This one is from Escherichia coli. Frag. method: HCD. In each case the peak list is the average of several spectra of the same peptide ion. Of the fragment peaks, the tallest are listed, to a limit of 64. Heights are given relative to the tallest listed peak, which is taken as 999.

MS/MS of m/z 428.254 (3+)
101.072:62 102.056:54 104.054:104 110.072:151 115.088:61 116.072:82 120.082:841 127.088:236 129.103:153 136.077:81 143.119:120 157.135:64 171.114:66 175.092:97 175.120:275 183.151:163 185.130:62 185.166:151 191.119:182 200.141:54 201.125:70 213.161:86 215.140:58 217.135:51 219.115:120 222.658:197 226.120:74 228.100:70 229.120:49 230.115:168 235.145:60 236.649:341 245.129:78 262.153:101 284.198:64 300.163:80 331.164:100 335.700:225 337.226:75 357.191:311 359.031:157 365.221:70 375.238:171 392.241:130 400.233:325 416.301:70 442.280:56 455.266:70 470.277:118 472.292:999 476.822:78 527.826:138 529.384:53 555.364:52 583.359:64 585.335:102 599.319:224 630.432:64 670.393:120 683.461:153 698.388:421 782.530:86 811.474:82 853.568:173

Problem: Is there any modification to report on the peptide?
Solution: None to report.

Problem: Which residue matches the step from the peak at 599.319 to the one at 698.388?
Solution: The residue matching the gap of 99.069 is valine (V), residue mass 99.068.

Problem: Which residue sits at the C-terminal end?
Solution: Arginine, written R.

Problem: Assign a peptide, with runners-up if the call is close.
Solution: LDVRDVLPLSR - 0.99

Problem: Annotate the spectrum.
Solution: y1 at 175.12, a2 at 201.13, b2 at 229.12, y4++ at 236.65, y2-NH3 at 245.13, y2 at 262.15, b5++ at 300.16, y3 at 375.24, y4-NH3 at 455.27, int. VRDV at 470.28, y4 at 472.29, y9++ at 527.83, y10++ at 585.34, b5 at 599.32, a6 at 670.39, b6 at 698.39, b7 at 811.47